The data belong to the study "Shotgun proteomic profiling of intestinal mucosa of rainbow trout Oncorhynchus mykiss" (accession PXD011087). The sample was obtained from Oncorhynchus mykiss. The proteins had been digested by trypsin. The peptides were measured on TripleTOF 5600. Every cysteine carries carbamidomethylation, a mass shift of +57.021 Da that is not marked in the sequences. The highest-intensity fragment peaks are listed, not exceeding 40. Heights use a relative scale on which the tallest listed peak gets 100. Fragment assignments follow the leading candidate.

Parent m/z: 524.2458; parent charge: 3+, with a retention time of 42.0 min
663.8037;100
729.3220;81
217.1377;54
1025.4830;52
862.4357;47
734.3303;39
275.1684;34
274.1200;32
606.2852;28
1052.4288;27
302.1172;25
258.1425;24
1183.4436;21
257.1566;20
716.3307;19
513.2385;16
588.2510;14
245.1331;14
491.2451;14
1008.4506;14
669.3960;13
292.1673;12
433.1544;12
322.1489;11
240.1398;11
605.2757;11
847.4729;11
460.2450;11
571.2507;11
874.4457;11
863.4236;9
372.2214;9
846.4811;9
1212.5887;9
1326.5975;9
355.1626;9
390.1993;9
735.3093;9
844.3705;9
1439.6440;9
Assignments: y2 +QK (275.1684); y3 +D (390.1993); y4 +T (491.2451); y6 +EN (734.3303); y7 +K (862.4357); y8 +Y (1025.4830); y8²⁺ (513.2385); y9²⁺ +W (606.2852); y10 +D (1326.5975); y10²⁺ (663.8037); y11²⁺ +M (729.3220); b2 +IM (245.1331); y2-NH3 (258.1425); y5-NH3 (588.2510); y6-H2O (716.3307); y8-NH3 (1008.4506); y11-H2O (1439.6440); a2 (217.1377); int YK (292.1673); int MDW (433.1544)
Sequences that fit:
1) IMDWYKENTDQK, probability 99%
Modified residues: none; Formula: C69H103N17O23S; Theoretical neutral mass: 1569.7133 Da; Mass error: +1.4 ppm; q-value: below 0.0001